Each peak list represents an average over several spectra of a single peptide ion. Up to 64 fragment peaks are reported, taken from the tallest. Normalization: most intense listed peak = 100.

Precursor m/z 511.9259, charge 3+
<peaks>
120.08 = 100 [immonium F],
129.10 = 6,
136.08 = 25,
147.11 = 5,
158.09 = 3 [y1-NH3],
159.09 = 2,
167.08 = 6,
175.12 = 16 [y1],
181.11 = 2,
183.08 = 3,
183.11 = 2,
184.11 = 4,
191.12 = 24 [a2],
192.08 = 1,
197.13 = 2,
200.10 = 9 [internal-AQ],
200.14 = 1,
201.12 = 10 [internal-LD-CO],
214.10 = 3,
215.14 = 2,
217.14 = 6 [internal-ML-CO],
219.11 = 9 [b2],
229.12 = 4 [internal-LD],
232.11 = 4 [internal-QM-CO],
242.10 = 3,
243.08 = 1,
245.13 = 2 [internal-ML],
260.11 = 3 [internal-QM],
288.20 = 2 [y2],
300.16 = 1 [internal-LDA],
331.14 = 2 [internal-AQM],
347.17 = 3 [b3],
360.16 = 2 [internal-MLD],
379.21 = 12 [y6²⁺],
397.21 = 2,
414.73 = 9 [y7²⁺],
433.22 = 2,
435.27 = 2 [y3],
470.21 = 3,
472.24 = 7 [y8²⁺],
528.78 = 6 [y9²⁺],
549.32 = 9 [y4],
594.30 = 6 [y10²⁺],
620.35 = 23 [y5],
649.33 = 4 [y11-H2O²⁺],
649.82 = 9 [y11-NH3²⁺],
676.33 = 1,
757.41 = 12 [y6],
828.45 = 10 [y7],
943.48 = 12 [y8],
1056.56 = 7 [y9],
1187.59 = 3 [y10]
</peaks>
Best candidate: FAQMLDAHANFLR
Chance of being right: 0.99
Competing matches: -
Share of listed intensity explained: 81%
Backbone bonds with an ion: 11 of 12
Protein: Peptidoglycan-associated lipoprotein (pal, P0A912)
Location: 84-96

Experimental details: Species sampled: Escherichia coli. Fragmentation: HCD.